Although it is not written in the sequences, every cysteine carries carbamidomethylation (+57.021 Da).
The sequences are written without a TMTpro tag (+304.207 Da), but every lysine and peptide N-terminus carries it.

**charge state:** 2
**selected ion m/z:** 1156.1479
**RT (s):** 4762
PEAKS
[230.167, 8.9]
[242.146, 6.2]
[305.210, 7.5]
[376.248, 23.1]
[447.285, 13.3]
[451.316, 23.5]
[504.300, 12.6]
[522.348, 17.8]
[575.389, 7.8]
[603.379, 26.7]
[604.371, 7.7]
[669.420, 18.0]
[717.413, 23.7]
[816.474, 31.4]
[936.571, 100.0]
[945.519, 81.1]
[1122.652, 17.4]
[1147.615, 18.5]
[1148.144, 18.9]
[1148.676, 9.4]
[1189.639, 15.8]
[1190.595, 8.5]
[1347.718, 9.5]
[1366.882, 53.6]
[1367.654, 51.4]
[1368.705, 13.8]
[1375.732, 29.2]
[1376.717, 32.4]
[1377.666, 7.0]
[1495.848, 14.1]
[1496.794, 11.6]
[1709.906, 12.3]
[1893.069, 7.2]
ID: AAGVNVEPFWPGLFAK
Confidence in the match: 0.99
PTMs: only the fixed ones | Formula: C99[13C]14H169N21[15N]4O26 | Monoisotopic mass: 2310.3022 Da | Error: -9.0 ppm | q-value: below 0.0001
Fragment annotation:
* 305.210 = cleaved tag
* 376.248 = b1+
* 447.285 = b2+
* 451.316 = y1+
* 504.300 = b3+
* 522.348 = y2+
* 603.379 = b4+
* 669.420 = y3+
* 717.413 = b5+
* 816.474 = b6+
* 936.571 = y6+
* 945.519 = b7+
* 1122.652 = y7+
* 1147.615 = parent-NH3++
* 1189.639 = b9+
* 1347.718 = a10+
* 1375.732 = b10+
* 1495.848 = y10+

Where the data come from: Species listed for the study: Homo sapiens and Bos taurus. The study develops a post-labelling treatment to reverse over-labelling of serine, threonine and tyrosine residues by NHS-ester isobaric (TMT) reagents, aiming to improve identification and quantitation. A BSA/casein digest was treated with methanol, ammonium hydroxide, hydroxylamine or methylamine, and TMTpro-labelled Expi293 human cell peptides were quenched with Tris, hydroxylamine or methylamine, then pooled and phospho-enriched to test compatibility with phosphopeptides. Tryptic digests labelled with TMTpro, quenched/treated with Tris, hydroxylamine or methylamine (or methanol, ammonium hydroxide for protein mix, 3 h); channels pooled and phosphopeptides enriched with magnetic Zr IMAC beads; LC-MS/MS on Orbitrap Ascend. Recorded for this sample: strain: Expi293; material: cell line tryptic peptides; treatment: Tris quench. Proteins were cut into peptides with trypsin. Data were collected with HCD fragmentation on Orbitrap Ascend.